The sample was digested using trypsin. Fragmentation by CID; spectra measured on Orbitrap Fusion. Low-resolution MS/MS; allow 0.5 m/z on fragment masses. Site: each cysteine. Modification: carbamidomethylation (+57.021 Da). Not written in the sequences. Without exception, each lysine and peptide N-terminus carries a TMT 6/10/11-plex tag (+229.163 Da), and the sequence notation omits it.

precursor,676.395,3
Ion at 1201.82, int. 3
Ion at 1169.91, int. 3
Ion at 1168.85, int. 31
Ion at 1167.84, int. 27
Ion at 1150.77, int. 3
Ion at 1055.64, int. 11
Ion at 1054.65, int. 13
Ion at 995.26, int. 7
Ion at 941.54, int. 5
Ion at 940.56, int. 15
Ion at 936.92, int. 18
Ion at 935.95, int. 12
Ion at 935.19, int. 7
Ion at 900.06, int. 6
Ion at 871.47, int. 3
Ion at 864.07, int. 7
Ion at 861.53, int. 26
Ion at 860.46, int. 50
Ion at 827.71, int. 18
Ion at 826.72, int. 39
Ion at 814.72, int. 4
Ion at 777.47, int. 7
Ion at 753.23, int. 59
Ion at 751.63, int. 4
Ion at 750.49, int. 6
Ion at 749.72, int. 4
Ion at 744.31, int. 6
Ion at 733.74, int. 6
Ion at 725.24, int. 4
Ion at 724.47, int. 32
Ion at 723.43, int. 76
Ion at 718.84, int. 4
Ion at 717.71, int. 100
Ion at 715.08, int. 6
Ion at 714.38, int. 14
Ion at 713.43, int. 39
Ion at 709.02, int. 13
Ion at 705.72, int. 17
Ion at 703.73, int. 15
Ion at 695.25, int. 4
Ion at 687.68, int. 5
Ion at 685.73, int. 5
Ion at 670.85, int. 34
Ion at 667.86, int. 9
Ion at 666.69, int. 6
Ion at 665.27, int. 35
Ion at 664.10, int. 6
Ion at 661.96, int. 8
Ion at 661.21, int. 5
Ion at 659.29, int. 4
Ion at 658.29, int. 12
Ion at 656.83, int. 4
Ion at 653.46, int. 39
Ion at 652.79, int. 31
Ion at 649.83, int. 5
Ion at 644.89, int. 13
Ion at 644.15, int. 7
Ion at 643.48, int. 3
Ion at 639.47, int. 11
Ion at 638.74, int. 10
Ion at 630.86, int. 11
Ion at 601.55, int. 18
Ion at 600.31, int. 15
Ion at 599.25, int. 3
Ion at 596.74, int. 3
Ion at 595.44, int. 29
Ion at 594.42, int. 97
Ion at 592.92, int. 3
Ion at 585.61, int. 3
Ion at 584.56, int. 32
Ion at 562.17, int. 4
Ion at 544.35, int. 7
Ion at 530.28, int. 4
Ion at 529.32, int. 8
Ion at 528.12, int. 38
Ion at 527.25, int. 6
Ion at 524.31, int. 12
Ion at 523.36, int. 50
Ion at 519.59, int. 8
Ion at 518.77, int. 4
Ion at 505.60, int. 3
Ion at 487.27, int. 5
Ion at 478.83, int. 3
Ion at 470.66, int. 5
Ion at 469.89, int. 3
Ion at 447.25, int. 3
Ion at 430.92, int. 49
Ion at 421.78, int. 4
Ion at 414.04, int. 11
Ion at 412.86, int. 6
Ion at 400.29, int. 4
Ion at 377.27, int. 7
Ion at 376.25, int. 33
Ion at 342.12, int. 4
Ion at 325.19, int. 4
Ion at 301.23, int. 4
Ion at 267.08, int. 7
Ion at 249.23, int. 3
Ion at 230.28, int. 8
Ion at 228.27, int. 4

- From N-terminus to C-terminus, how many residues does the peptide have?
  A total of 14 residues.

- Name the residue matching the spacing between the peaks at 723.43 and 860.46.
  The two peaks differ by 137.03; this matches histidine (H), residue mass 137.06.

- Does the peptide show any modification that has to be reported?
  None.

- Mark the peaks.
  376.25 (y1); 523.36 (y2); 594.42 (y3); 723.43 (y4); 860.46 (y5); 430.92 (y5²⁺); 544.35 (y7²⁺); 601.55 (y8²⁺); 658.29 (y9²⁺); 864.07 (y13²⁺); 301.23 (b1); 400.29 (b2); 600.31 (b4); 713.43 (b5); 940.56 (b7); 1054.65 (b8); 528.12 (b8²⁺); 1167.84 (b9); 584.56 (b9²⁺); 652.79 (b10²⁺); 717.71 (b11²⁺); 753.23 (b12²⁺); 826.72 (b13²⁺); 377.27 (y1 iso1); 524.31 (y2 iso1); 595.44 (y3 iso1); 724.47 (y4 iso1); 861.53 (y5 iso1); 941.54 (b7 iso1); 1055.64 (b8 iso1)

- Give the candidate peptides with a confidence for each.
  AVEAIINNLHEAFK, probability 99%

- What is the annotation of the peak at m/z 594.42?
  m/z 594.42 is due to y3, that is, the last 3 residues (AFK), charge 1+.

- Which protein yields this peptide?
  Uncharacterized protein (PAPYR_1090, A0ABQ8UTI0), residues 62 to 75.

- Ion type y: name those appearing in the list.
  y1, y2, y3, y4, y5, y7, y8, y9 and y13.

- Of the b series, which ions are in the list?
  b1, b2, b4, b5, b7, b8, b9, b10, b11, b12 and b13.